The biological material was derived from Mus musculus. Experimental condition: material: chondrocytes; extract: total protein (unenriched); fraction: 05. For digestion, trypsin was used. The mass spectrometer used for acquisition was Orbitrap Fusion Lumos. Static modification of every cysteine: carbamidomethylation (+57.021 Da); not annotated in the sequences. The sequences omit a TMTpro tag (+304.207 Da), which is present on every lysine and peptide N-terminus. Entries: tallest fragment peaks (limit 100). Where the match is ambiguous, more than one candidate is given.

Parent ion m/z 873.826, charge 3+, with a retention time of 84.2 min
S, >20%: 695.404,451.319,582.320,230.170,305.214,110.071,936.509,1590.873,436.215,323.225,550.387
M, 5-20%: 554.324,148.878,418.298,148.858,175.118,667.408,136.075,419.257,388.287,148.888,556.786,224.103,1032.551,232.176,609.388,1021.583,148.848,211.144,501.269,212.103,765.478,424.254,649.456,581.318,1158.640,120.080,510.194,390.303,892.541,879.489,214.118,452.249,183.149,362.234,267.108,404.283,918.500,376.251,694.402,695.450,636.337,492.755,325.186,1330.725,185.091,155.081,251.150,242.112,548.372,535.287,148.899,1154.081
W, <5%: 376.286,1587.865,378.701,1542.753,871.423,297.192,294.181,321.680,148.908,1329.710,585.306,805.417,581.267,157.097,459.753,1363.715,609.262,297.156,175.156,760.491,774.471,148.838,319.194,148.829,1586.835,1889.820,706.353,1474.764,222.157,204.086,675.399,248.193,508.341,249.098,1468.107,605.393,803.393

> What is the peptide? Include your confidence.
GGYIPSGPITTIHENEVVK, probability 99%

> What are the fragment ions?
110.071 [imm(H)]; 136.075 [imm(Y)]; 224.103 [internal PSG-H2O]; 242.112 [internal PSG]; 305.214 [tag ion]; 362.234 [b1]; 419.257 [b2]; 451.319 [y1]; 452.249 [internal PSGPI]; 510.194 [internal HENE]; 550.387 [y2]; 554.324 [a3]; 582.320 [b3]; 649.456 [y3]; 667.408 [a4]; 695.404 [b4]; 760.491 [y4-H2O]; 879.489 [b6]; 892.541 [y5]; 918.500 [b7-H2O]; 936.509 [b7]; 1021.583 [y6]; 1158.640 [y7]; 1330.725 [b11-H2O]

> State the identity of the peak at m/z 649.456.
The m/z 649.456 peak is y3, meaning the last 3 residues (VVK), charge 1+.

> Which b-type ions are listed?
b1, b2, b3, b4, b6 and b7.

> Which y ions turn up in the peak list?
y1, y2, y3, y5, y6 and y7.